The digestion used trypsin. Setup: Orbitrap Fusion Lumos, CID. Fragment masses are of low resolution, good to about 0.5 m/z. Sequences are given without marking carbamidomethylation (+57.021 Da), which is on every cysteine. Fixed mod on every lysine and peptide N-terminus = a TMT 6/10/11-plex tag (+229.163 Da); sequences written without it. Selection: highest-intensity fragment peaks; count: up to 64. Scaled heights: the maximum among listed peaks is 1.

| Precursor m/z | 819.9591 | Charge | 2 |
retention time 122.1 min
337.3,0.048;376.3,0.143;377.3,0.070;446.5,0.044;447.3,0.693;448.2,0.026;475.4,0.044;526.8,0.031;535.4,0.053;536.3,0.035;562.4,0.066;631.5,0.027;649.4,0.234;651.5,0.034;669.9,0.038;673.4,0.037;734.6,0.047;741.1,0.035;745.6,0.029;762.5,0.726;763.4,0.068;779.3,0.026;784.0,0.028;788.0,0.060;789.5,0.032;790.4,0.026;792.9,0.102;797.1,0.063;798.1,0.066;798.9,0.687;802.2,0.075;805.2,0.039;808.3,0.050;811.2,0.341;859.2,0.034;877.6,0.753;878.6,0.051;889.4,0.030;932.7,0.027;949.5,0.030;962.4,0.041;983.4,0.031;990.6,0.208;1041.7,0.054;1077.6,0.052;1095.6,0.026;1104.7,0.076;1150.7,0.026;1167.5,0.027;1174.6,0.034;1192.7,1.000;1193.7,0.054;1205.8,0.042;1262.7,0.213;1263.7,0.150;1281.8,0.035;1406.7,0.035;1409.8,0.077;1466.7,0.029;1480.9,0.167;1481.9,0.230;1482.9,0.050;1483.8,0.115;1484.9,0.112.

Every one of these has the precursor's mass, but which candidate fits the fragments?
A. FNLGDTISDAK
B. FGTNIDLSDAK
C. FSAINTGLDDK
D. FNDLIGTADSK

Option B. For the b and y ions, the match counts are 13 for A, 15 for B, 9 for C and 8 for D.

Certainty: almost certain, 99%
Annotation:
y1+	376.3
b1+	377.3
y2+	447.3
y2+ isotope	448.2
b3+	535.4
y3+	562.4
b4+ or y4+	649.4
y5+	762.5
y5+ isotope	763.4
prec-H2O++	811.2
y6+	877.6
y6+ isotope	878.6
y7+ or b7+	990.6
b8+	1077.6
y8+	1104.7
b9-H2O+	1174.6
b9+	1192.7
b9+ isotope	1193.7
y9+	1205.8
y10+	1262.7
b10+	1263.7